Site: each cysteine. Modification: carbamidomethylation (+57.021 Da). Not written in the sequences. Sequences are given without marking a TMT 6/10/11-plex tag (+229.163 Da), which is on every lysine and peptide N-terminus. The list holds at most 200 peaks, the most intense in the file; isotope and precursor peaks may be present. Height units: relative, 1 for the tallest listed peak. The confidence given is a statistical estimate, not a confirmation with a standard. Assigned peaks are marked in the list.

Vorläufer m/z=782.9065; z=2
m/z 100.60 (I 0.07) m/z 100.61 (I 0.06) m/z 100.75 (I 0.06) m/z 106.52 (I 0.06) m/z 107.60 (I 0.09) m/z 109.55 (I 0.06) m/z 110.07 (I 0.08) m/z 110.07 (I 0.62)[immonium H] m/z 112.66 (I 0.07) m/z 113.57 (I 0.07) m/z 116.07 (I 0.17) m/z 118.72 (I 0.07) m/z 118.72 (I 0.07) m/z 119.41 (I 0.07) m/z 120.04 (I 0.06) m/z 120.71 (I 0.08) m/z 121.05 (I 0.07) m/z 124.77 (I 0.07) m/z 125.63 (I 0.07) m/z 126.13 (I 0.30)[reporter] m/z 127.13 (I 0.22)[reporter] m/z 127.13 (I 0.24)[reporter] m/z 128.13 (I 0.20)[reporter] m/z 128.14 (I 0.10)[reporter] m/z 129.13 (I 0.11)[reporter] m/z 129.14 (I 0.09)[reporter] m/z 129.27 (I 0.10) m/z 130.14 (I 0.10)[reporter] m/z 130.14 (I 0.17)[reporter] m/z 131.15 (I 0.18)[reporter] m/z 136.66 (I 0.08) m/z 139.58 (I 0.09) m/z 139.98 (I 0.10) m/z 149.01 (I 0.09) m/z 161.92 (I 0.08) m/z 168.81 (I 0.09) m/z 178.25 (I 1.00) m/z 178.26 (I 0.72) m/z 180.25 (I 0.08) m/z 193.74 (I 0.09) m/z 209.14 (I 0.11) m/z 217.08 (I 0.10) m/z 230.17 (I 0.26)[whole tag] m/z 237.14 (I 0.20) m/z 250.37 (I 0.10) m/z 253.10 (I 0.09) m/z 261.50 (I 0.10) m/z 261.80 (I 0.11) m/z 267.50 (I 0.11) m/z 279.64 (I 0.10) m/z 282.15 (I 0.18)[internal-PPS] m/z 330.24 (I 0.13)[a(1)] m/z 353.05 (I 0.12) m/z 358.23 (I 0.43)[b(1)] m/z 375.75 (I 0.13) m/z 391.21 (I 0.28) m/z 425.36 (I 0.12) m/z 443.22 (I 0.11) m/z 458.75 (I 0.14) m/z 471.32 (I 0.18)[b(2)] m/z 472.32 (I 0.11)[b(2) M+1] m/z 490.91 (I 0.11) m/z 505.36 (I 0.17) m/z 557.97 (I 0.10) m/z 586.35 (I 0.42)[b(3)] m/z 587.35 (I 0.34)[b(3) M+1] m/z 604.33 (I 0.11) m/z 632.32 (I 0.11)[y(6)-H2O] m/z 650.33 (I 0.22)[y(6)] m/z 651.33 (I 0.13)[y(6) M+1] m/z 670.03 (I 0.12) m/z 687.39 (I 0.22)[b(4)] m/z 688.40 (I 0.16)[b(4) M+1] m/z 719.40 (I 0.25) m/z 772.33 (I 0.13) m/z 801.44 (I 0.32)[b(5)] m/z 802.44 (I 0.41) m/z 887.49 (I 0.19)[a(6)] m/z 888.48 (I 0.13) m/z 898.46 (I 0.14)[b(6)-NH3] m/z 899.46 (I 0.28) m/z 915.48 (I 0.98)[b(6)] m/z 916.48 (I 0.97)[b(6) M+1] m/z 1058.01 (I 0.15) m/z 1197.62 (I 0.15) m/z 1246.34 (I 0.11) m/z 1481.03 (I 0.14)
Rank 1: QLDTNNPPSHVN
Conf.: 0.99
Precursor mass error: +9.0 ppm
Intensity explained: 49%
Source protein: 4Fe-4S ferredoxin iron-sulfur binding domain protein (Dhaf_3470, B8FQ27)
Protein positions: 41-52
Precursor neutral mass: 1563.798 Da
Specificity: one end was not made by the enzyme

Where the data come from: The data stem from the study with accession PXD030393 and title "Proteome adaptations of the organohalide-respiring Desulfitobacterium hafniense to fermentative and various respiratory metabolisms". Material from Desulfitobacterium hafniense DCB-2 was analysed. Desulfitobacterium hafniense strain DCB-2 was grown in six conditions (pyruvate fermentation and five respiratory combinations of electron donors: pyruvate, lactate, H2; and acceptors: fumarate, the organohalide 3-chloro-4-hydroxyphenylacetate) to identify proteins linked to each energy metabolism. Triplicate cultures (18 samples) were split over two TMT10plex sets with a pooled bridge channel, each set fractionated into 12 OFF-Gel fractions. Sample details: strain: DCB-2; material: cells; extract: OFF-Gel peptide fraction; fraction: 04. Peptides were generated by digestion with trypsin. Fragment spectra were generated by HCD and measured on Orbitrap Fusion Lumos.